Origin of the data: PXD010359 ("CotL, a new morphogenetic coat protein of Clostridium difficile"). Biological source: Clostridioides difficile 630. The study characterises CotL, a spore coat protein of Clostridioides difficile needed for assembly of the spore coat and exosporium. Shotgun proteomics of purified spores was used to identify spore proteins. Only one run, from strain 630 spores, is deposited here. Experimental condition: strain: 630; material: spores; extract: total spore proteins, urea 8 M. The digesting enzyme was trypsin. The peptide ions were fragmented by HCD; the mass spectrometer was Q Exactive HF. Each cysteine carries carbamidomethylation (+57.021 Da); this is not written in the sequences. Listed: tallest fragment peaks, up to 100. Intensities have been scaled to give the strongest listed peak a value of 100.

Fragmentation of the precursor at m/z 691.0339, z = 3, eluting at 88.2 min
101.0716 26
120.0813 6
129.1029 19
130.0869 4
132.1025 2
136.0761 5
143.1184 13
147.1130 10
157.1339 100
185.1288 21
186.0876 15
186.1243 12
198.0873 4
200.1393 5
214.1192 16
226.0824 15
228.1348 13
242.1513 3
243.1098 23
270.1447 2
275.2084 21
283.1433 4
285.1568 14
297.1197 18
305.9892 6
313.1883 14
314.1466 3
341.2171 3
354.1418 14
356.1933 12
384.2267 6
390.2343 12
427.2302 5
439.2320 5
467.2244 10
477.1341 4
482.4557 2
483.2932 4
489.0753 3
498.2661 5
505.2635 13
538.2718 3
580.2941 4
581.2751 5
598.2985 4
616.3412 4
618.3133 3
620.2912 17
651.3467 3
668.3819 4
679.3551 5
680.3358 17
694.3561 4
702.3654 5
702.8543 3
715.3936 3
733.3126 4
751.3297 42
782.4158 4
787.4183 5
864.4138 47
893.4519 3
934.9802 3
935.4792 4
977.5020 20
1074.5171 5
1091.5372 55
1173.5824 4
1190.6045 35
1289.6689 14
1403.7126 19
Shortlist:
1. AIQNAGINVVNLLMDDDKK, 0.99
Mods: none | Precursor error: +0.9 ppm | Share of listed intensity explained: 79% | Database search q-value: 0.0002 | Species: Clostridioides difficile
What each peak is: Q immonium at 101.0716; y1-H2O at 129.1029; y1-NH3 at 130.0869; y1 at 147.1130; a2 at 157.1339; b2 at 185.1288; int(NA) at 186.0876; int(NV-CO) at 186.1243; int(IN-CO) at 200.1393; int(NV) at 214.1192; int(IN) at 228.1348; int(IQ) at 242.1513; int(QN) at 243.1098; y2 at 275.2084; int(GIN) at 285.1568; b3 at 313.1883; int(QNA) at 314.1466; int(NLL) at 341.2171; int(IQN) at 356.1933; int(GINV) at 384.2267; y3 at 390.2343; b4 at 427.2302; b5 at 498.2661; y4 at 505.2635; y5 at 620.2912; b7-NH3 at 651.3467; b7 at 668.3819; y12 2+ at 702.3654; y6-H2O at 733.3126; y6 at 751.3297; b8 at 782.4158; y14 2+ at 787.4183; y7 at 864.4138; y17-H2O 2+ at 934.9802; y17-NH3 2+ at 935.4792; y8 at 977.5020; y9-NH3 at 1074.5171; y9 at 1091.5372; y10-NH3 at 1173.5824; y10 at 1190.6045; y11 at 1289.6689; y12 at 1403.7126